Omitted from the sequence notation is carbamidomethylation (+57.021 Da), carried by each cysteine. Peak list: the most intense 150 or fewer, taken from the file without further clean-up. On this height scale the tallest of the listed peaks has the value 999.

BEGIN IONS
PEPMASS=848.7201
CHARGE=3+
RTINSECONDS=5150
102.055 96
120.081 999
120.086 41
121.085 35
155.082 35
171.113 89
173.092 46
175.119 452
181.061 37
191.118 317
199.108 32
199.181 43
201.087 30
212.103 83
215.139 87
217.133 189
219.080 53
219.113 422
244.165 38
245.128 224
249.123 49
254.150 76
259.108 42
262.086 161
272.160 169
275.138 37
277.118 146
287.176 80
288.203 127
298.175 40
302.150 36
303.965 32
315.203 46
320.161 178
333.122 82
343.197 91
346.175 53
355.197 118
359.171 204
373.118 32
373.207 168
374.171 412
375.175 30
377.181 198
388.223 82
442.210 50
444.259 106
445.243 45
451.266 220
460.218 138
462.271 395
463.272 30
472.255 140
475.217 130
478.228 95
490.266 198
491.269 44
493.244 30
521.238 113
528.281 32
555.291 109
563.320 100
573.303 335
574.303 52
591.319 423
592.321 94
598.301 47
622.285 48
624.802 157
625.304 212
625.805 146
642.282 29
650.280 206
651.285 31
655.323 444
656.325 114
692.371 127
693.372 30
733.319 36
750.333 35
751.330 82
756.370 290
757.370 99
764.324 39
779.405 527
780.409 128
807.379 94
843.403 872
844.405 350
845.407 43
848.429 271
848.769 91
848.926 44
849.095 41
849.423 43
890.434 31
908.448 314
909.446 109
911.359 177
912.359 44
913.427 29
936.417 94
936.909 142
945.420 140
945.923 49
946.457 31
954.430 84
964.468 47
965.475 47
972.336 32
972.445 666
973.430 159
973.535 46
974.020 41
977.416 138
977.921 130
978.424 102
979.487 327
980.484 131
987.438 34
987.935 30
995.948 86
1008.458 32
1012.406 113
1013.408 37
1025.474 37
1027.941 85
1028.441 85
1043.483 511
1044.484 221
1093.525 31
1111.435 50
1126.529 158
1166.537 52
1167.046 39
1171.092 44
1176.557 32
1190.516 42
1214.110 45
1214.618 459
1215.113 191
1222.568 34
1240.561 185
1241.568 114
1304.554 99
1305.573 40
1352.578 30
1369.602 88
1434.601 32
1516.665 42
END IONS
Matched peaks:
- y1, 175.119
- y2, 288.203
- y3, 451.266
- y4, 598.301
- y5, 655.323
- y6, 756.370
- y7, 843.403
- y8, 972.445
- y9, 1043.483
- y10, 1190.516
- y11, 1304.554
- y16++, 977.416
- y17++, 1027.941
- b2, 219.113
- b3, 320.161
- b4, 377.181
- b5, 490.266
- b6, 591.319
- b9, 964.468
- y6-CH4SO, 692.371
- y7-CH4SO, 779.405
- y8-CH4SO, 908.448
- y8-H2O, 954.430
- y9-CH4SO, 979.487
- y9-H2O, 1025.474
- y11-CH4SO, 1240.561
- y12-CH4SO, 1369.602
- y13-CH4SO, 1516.665
- y16-CH4SO++, 945.420
- y17-CH4SO++, 995.948
- b3-H2O, 302.150
- b4-H2O, 359.171
- b5-H2O, 472.255
- b6-H2O, 573.303
- b10-H2O, 1093.525
- b11-H2O, 1222.568
- a2, 191.118
- a5, 462.271
- a6, 563.320
- int AT-H2O, 155.082
- int GI, 171.113
- int AT, 173.092
- int TP, 199.108
- int AE, 201.087
- int IT, 215.139
- int PF-CO, 217.133
- int M(ox)A, 219.080
- int PF, 245.128
- int FE-CO, 249.123
- int TGI-H2O, 254.150
- int FE-H2O, 259.108
- int NM(ox), 262.086
- int TGI, 272.160
- int FE, 277.118
- int NM(ox)A, 333.122
- int ATGI, 343.197
- int TPF, 346.175
- int TGIT, 373.207
- int PFE, 374.171
- int TPFE, 475.217
- int PFEF, 521.238
- int PFEFE, 650.280
- int PFEFEN, 764.324
- immonium E, 102.055
- immonium F, 120.081
- immonium F 13C, 121.085
- int PFE 13C, 375.175
- a5 13C, 463.272
- b5 13C, 491.269
- b6-H2O 13C, 574.303
- b6 13C, 592.321
- int PFEFE 13C, 651.285
- y5 13C, 656.325
- y6-CH4SO 13C, 693.372
- y6 13C, 757.370
- y7-CH4SO 13C, 780.409
- y7 13C, 844.405
- y7 13C2, 845.407
- y8-CH4SO 13C, 909.446
- y16-CH4SO++ 13C, 945.923
- b9 13C, 965.475
- y16++ 13C, 977.921
- y16++ 13C2, 978.424
- y9-CH4SO 13C, 980.484
- y17++ 13C, 1028.441
- y9 13C, 1044.484
- y11-CH4SO 13C, 1241.568
Top hit: FATGITPFEFENM(ox)AESTGM(ox)YLR (confidence 99%)
Modifications: oxidation on M13 and oxidation on M19; Theoretical neutral mass: 2543.1349 Da; Precursor error: +1.4 ppm; Backbone bonds with an ion: 17 of 21; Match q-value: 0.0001; From protein: Zinc finger CCHC domain-containing protein 8 (Zcchc8, Q9CYA6); Position in protein: 668-689; Taxon: Mus musculus; Stretches of unproven order: F1-A2, P7-E9, F10-E11

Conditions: Origin (species): Mus musculus. The sample: strain: mHippoE-2; material: hippocampal cell line lysate; extract: RNA pulldown, streptavidin-agarose, biotin elution. Digest: trypsin. Instrument used: Q Exactive HF.